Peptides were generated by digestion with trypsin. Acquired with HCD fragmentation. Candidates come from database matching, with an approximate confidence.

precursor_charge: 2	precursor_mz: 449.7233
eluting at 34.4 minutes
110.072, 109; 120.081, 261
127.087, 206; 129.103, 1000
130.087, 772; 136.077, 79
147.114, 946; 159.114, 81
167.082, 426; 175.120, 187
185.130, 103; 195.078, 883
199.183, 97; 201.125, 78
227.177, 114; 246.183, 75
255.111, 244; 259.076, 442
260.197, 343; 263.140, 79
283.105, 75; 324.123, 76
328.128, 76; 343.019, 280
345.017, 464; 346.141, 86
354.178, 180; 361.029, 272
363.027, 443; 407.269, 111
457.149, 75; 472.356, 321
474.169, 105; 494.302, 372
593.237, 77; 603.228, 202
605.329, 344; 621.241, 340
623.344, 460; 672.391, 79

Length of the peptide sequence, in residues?
It has 7 residues.

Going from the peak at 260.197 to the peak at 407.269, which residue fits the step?
A difference of 147.072 is observed; it matches phenylalanine (F), residue mass 147.068.

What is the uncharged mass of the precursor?
897.432 Da, i.e. (m/z − 1.00728) × 2.

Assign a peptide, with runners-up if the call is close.
QM(+15.99)ESFLK (0.99)

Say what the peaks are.
120.081,F immonium
129.103,y1-H2O
130.087,y1-NH3
147.114,y1
259.076,b2-NH3
260.197,y2
407.269,y3
474.169,b4-H2O
494.302,y4
605.329,y5-H2O
621.241,b5-H2O
623.344,y5

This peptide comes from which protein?
Kinesin-like protein KIF22 (KIF22, Q14807), residues 644 to 650.